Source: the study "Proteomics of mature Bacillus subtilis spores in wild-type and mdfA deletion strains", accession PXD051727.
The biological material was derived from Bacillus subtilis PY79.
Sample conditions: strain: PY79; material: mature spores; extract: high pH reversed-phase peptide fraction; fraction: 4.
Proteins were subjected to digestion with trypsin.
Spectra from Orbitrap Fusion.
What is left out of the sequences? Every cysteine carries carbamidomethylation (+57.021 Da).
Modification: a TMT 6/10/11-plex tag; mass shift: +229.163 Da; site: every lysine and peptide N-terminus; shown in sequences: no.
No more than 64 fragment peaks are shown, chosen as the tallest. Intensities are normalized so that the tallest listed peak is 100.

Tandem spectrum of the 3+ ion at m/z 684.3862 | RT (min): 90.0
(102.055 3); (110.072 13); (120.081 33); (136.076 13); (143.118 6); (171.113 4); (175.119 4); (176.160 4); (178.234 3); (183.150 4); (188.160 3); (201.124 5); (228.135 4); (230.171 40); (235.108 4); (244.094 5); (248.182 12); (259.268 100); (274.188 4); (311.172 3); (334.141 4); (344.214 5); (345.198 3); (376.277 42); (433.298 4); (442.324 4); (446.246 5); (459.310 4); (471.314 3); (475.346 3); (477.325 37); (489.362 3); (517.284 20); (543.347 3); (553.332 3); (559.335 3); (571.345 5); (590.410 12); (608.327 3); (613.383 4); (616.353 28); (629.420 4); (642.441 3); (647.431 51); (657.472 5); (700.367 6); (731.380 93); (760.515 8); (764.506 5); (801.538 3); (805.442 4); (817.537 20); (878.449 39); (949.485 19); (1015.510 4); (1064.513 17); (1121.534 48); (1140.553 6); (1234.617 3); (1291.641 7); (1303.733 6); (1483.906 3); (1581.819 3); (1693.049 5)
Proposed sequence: DTAVDFAN[+0.9840]GLGLGLTK (confident, 99%)
Modifications: deamidation on N8
Intensity explained: 67%
Backbone bonds with an ion: 15 of 15
Protein match: Penicillin-binding protein 1A/1B (ponA, P39793)
Protein's organism: Bacillus subtilis
Order not fixed by the main ion series: none
Peak identities: 120.08: immonium F, 143.12: AV-CO internal, 171.11: AV internal, 228.14: GLG internal, 230.17: intact tag, 244.09: AN[+0.9840]G internal, 334.14: DFA internal, 345.20: b1, 376.28: y1, 446.25: b2, 459.31: y2-H2O, 477.33: y2, 517.28: b3, 590.41: y3, 616.35: b4, 629.42: y4-H2O, 647.43: y4, 731.38: b5, 760.52: y5, 817.54: y6, 878.45: b6, 949.49: b7, 1064.51: b8, 1121.53: b9, 1234.62: b10, 1291.64: b11